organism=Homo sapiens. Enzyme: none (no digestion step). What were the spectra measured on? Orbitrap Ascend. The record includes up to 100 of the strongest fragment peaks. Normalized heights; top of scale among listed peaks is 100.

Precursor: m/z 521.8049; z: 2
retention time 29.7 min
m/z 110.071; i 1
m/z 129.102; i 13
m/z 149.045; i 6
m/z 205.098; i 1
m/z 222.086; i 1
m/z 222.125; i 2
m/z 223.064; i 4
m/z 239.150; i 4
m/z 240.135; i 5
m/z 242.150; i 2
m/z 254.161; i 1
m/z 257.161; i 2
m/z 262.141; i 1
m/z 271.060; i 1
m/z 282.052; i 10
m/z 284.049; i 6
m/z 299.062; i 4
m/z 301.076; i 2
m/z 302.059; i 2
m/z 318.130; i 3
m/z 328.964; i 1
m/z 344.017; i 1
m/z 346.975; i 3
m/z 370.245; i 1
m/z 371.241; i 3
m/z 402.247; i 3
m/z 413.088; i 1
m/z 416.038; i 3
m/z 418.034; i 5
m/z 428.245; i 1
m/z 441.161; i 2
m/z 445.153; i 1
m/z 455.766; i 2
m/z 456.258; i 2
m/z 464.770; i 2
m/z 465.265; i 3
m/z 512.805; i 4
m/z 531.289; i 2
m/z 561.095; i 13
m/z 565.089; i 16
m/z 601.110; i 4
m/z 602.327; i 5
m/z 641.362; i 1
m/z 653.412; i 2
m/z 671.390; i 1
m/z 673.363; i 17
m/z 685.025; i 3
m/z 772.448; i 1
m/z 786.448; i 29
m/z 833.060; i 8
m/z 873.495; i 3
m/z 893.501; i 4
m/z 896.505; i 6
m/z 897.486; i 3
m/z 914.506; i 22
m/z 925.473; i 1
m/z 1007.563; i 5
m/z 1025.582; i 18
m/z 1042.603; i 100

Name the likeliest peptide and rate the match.
KQLAAENRL, probability 99%

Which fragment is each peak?
239.150 -> b2-18, 240.135 -> b2-17, 257.161 -> b2, 370.245 -> b3, 402.247 -> y3, 456.258 -> b8(2+), 531.289 -> y4, 602.327 -> y5, 641.362 -> b6, 673.363 -> y6, 786.448 -> y7, 893.501 -> b8-18, 897.486 -> y8-17, 914.506 -> y8, 1042.603 -> precursor

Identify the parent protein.
Myosin-9 (MYH9, P35579), residues 860 to 868.

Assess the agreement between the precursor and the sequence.
The computed m/z is 521.8038; the error is therefore +2.1 ppm.

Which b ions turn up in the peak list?
b2, b3, b6 and b8.

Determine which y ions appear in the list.
y3, y4, y5, y6, y7 and y8.